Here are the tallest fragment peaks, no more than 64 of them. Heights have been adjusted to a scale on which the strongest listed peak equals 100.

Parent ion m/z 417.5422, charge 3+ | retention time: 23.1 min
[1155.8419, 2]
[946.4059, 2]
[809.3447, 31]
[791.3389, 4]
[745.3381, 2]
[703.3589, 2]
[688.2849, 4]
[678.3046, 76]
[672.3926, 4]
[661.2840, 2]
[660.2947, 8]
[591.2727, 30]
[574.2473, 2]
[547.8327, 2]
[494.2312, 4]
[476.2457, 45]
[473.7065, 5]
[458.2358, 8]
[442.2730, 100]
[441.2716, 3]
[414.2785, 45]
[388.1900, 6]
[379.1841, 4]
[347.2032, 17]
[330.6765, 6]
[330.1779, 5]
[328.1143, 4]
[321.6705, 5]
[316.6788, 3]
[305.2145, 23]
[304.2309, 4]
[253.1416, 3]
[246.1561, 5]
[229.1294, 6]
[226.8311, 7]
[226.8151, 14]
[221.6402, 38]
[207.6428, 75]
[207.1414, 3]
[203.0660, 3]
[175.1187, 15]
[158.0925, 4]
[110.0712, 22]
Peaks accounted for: imm(H) 110.0712, y1-NH3+ 158.0925, y1+ 175.1187, int SD 203.0660, b1++ 221.6402, y2-NH3+ 229.1294, y2+ 246.1561, whole tag 305.2145, b3-H2O++ 321.6705, y3-NH3+ 330.1779, b3++ 330.6765, y3+ 347.2032, b4-H2O++ 379.1841, b4++ 388.1900, a1+ 414.2785, b1+ 442.2730, y4-H2O+ 458.2358, y4+ 476.2457, b6-H2O++ 494.2312, y5-NH3+ 574.2473, y5+ 591.2727, y6-H2O+ 660.2947, y6-NH3+ 661.2840, y6+ 678.3046, y7-H2O+ 791.3389, y7+ 809.3447
Rank 1: [+304.2071]-HMSDETAR - confident
Modified residues: a TMTpro tag on the N-terminus
Monoisotopic mass: 1249.6046 Da
Error: +0.2 ppm
Backbone bonds with an ion: 7 of 7
Measured neutral mass: 1249.605 Da
Order not fixed by the main ion series: none

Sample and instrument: The sample was digested using trypsin. Spectrometer: Orbitrap Fusion Lumos.